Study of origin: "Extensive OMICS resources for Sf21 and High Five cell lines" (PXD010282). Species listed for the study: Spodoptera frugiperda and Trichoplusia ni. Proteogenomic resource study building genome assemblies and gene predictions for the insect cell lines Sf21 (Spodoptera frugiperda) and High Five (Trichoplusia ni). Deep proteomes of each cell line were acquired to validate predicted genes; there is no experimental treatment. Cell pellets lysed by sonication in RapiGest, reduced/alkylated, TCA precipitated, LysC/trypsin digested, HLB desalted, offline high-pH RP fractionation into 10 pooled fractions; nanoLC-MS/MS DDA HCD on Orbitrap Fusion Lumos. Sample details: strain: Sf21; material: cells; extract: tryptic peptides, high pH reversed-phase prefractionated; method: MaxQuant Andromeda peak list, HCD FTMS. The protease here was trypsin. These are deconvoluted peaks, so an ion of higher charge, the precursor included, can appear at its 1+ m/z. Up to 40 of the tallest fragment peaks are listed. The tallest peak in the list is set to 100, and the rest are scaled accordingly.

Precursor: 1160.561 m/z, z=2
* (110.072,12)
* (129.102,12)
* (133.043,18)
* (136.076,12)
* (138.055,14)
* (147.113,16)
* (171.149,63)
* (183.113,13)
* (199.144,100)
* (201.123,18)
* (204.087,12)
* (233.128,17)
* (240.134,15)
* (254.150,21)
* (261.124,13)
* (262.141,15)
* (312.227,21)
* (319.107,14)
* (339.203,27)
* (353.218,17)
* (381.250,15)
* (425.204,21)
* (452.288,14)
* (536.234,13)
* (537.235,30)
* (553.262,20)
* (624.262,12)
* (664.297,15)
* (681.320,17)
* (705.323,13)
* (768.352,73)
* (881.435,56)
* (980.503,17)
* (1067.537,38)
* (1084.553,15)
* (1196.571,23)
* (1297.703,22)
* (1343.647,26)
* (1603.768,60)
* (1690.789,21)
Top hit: VVLSAC(+57.02)SPYFESVLSQQYDK
ID confidence: 99%
Calculated mass: 2319.1093 Da; Backbone bonds with an ion: 15 of 19; Neutral mass: 2319.107 Da; Stretches of unproven order: S4-C6, P8-Y9
Matched peaks:
147.113,y1
262.141,y2
425.204,y3
553.262,y4
681.320,y5
768.352,y6
881.435,y7
980.503,y8
1067.537,y9
1196.571,y10
1343.647,y11
1603.768,y13
1690.789,y14
199.144,b2
312.227,b3
129.102,y1-H2O
536.234,y4-NH3
664.297,y5-NH3
381.250,b4-H2O
452.288,b5-H2O
171.149,a2
183.113,LS-H2O internal
201.123,LS internal
233.128,PY-CO internal
261.124,PY internal
319.107,SAC(+57.02) internal
537.235,PYFE internal
624.262,PYFES internal
133.043,imm. C(cam)
136.076,imm. Y